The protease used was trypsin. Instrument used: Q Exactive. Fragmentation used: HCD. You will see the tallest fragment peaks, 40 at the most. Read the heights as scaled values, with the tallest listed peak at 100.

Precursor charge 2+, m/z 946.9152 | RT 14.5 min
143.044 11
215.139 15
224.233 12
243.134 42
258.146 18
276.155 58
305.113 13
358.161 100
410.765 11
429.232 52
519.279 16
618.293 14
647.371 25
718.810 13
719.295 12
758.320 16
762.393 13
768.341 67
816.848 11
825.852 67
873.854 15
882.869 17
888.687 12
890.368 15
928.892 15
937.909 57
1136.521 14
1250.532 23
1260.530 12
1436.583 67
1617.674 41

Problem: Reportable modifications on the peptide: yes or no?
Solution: No, nothing to report.

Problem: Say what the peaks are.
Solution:
  358.161 b3
  768.341 y13 2+
  825.852 y14 2+
  1436.583 y12
  276.155 y2
  937.909 parent-H2O 2+
  243.134 b2
  1617.674 b14
  647.371 y5
  1250.532 y10
  258.146 y2-H2O
  758.320 b7
  519.279 y4
  873.854 b15 2+
  890.368 y15 2+
  215.139 a2
  762.393 y6
  718.810 y12 2+
  816.848 y14-H2O 2+

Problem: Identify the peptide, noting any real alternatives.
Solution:
1. IEDVGEDEDEDKKDEK (confidence 99%)

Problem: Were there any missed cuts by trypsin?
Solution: The peptide has 2, after K12 and K13.

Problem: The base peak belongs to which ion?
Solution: It is b3 at m/z 358.161: the first 3 residues (IED), charge 1+.